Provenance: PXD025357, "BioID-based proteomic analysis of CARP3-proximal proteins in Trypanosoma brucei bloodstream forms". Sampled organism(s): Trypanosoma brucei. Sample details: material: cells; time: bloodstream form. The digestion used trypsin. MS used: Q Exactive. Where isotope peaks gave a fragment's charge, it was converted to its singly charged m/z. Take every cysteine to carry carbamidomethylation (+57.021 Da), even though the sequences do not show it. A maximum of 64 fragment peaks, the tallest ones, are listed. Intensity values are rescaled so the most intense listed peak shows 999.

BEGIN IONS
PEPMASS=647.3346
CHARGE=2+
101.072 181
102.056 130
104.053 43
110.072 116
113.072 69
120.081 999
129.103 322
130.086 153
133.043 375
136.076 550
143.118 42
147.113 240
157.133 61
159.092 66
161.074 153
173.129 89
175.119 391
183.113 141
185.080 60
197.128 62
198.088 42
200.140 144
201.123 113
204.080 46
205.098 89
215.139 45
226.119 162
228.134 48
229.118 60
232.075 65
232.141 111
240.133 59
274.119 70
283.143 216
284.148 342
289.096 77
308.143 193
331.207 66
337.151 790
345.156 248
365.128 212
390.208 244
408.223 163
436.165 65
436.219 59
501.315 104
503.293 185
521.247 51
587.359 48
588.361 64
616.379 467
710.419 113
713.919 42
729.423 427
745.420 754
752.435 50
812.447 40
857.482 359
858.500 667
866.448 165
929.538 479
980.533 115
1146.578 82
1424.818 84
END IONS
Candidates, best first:
1. FGCALELITNR: confident, 99%
Modified residues: only the fixed ones
Molecular formula: C56H92N16O17S
Monoisotopic mass: 1292.6547 Da
Explained intensity: 43%
Cleavages seen: 9 of 10
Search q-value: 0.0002
Marked peaks: 102.056 imm. E, 120.081 imm. F, 133.043 imm. C(cam), 175.119 y1+, 205.098 b2+, 289.096 internal GCA, 365.128 b3+, 390.208 y3+, 436.165 b4+, 503.293 y4+, 616.379 y5+, 745.420 y6+, 858.500 y7+, 929.538 y8+, 1146.578 y10+